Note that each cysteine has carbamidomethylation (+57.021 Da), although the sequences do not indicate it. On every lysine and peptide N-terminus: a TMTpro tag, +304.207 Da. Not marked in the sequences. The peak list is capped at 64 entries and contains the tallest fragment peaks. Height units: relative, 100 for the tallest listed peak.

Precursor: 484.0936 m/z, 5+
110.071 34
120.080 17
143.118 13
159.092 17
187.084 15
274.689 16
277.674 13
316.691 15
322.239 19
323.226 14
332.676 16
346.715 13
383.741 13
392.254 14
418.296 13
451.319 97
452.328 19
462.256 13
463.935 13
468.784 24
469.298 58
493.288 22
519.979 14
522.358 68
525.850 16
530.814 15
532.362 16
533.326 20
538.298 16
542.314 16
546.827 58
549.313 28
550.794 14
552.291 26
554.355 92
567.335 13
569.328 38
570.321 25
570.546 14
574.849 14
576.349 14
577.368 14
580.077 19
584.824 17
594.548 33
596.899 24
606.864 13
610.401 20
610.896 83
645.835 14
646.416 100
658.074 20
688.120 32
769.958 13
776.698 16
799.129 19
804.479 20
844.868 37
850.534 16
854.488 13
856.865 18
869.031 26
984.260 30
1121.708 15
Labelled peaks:
m/z 451.319: y1 +K
m/z 522.358: y2 +A
m/z 850.534: y6
m/z 469.298: b3^2+ +KAE
m/z 525.850: b4^2+ +I
m/z 554.355: b5^2+ +G
m/z 610.896: b6^2+ +I
m/z 646.416: b7^2+ +A
m/z 854.488: b12-17^2+
Ranking:
1. KAEIGIAMGSGTAVAK	99%
Chemical formula: C88[13C]21H189N21[15N]6O30S
Precursor mass error: -1.0 ppm
Matched intensity: 34%
Cleavages seen: 8 of 15
Observed mass: 2415.432 Da

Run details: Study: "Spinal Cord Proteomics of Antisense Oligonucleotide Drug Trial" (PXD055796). The sample under study is from Homo sapiens. Sample conditions: run type: fraction series; material: spinal cord tissue; extract: high-pH reversed-phase peptide fraction; fraction: 25. Protein digestion was performed with trypsin. The fragmentation method was HCD, and the measurements were made on Orbitrap Astral.